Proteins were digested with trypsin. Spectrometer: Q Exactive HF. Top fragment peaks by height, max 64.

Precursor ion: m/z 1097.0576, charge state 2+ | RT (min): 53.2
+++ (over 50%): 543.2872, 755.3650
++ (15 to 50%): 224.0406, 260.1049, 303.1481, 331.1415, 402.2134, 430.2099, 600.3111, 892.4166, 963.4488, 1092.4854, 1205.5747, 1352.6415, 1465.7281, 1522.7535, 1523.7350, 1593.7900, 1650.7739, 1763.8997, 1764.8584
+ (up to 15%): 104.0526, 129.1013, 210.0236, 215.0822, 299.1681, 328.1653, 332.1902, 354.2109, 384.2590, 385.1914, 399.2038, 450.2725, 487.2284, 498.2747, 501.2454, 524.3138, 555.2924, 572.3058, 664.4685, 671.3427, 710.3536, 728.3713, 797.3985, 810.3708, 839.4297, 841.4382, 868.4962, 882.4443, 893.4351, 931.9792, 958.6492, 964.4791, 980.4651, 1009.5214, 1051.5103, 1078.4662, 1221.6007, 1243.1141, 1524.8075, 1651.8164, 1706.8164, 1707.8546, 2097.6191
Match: AGMAVGLAGLFLEAHPDPNNAK, 99%
Mods: none
Calculated mass: 2192.1048 Da
Precursor mass error: -1.9 ppm
Explained intensity: 66%
Bond coverage: 15 of 21
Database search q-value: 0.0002
Stretches of unproven order: A1-M3, P16-D17, P18-N19, N20-K22
Fragment annotation: y5 at 543.2872, y7 at 755.3650, y14 at 1522.7535, b4 at 331.1415, y15 at 1593.7900, b3 at 260.1049, y17 at 1763.8997, y12 at 1352.6415, y9 at 963.4488, y8 at 892.4166, a5 at 402.2134, y11 at 1205.5747, y10 at 1092.4854, b7 at 600.3111, b5 at 430.2099, a4 at 303.1481, y13 at 1465.7281, b6 at 487.2284, y17 2+ at 882.4443, M immonium at 104.0526, y18 2+ at 931.9792, b8 at 671.3427, y3 at 332.1902, y1-H2O at 129.1013, int(GLAG) at 299.1681, b9-H2O at 710.3536, b9 at 728.3713, y15 2+ at 797.3985, b10 at 841.4382